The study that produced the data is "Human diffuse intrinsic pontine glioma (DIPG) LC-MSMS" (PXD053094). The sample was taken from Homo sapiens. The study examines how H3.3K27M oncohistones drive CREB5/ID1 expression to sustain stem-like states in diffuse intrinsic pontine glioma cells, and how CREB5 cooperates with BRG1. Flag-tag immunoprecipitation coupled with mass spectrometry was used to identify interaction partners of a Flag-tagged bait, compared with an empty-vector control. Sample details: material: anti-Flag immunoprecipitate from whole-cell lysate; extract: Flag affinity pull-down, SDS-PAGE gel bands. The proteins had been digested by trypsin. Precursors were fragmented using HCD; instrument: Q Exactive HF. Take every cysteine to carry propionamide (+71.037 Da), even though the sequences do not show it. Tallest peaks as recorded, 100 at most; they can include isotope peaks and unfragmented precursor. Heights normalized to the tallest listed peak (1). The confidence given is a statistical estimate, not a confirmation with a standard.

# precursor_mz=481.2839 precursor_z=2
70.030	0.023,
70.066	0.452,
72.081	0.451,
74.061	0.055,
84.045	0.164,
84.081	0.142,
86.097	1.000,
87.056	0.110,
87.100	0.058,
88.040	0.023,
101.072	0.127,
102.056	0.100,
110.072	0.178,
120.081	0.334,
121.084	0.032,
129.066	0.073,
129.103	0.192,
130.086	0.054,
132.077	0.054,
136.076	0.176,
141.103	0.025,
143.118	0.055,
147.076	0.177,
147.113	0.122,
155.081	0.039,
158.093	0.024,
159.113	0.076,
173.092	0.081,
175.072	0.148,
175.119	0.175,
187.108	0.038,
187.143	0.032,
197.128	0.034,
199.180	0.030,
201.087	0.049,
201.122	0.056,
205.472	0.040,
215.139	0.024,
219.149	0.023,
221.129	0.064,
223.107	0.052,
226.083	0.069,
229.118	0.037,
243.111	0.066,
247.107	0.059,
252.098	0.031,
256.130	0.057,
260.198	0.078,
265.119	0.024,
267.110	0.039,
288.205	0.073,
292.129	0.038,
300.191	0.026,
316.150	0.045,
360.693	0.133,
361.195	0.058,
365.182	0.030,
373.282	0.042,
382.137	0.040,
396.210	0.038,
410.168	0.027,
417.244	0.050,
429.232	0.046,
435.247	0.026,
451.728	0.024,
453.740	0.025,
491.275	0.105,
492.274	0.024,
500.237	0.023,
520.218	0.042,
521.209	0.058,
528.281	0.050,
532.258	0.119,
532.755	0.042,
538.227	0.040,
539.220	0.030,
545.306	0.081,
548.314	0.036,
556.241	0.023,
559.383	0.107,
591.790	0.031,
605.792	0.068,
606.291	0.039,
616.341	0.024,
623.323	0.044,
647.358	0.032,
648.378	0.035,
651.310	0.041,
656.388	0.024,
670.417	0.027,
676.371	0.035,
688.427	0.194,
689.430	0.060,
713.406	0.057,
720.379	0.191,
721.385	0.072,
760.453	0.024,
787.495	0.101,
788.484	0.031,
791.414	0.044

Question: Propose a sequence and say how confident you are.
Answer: SSVESVLIK
Estimated confidence: near certain, 99%

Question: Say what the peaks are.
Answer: L/I immonium (86.10), V immonium (72.08), y6 (688.43), y1-18 (129.10), a2 (147.08), E-18 immonium (84.05), b2 (175.07), K-17 immonium (84.08), y1 (147.11), y5 (559.38), y7 (787.50), E immonium (102.06), y2 (260.20), y6 13C (689.43), L/I immonium 13C (87.10), b3-18 (256.13), y1-17 (130.09), int SVE (316.15), y3 (373.28), y6-18 (670.42), int SVL (300.19)

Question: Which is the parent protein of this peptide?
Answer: Guanine nucleotide exchange protein SMCR8 (SMCR8, Q8TEV9), residues 420 to 428.